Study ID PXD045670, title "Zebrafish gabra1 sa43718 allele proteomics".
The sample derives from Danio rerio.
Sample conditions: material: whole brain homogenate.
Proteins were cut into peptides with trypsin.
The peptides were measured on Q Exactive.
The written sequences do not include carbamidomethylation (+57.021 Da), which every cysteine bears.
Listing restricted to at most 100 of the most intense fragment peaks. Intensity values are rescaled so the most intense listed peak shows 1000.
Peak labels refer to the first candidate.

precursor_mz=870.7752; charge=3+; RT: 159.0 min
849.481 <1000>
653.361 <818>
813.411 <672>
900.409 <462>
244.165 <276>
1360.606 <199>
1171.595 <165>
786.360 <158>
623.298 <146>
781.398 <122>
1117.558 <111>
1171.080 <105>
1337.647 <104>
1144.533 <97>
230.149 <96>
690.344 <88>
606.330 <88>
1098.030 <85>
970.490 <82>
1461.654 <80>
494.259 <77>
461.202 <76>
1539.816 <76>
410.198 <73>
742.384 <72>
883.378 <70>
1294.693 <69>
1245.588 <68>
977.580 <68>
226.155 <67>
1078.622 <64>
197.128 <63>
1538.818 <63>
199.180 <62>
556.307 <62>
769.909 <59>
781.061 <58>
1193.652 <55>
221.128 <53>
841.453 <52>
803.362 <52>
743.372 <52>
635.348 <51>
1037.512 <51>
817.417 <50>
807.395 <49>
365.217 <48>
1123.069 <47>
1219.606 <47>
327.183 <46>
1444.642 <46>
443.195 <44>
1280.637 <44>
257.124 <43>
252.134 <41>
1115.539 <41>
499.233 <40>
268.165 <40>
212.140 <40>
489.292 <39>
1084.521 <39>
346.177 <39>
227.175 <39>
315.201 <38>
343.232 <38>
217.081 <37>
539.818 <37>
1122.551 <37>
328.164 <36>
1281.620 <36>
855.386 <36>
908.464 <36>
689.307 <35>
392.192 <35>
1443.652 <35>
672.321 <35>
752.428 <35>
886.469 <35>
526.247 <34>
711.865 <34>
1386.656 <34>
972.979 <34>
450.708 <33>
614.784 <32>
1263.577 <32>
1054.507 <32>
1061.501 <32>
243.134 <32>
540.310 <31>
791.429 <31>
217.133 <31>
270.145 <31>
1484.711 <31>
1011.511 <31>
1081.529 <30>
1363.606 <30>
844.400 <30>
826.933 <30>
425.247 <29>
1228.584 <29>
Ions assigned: 221.128 (y5-18^2), 226.155 (y2-18), 244.165 (y2), 252.134 (b3-18), 268.165 (PGL internal), 270.145 (b3), 315.201 (y3), 327.183 (y7^2), 328.164 (PFT-18 internal), 346.177 (PFT internal), 365.217 (PPGL internal), 425.247 (y9^2), 461.202 (PFTD internal), 489.292 (y10^2), 494.259 (PPGLE internal), 526.247 (PGLEE internal), 539.818 (y11^2), 556.307 (y6), 623.298 (PPGLEE internal), 635.348 (y7-18), 653.361 (y7), 689.307 (PGLEEY internal), 690.344 (PFTDTK internal), 752.428 (y8), 769.909 (y15^2), 781.061 (y22^3), 781.398 (y22^3 iso1), 813.411 (y23^3), 826.933 (y16^2), 849.481 (y9), 908.464 (y17^2), 972.979 (y18^2), 977.580 (y10), 1037.512 (y19^2), 1078.622 (y11), 1122.551 (y21^2), 1171.080 (y22^2), 1193.652 (y12), 1219.606 (y23^2), 1294.693 (y13), 1538.818 (y15), 1539.816 (y15 iso1)
Rank 1: TAPPGLEEYNPFTDTKPVPPGSAPK [secure]
Mods: none
Elemental formula: C119H180N28O38
Precursor mass error: +0.9 ppm
Explained intensity: 57%
Backbone bonds with an ion: 18 of 24
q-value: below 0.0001
Precursor neutral mass: 2609.304 Da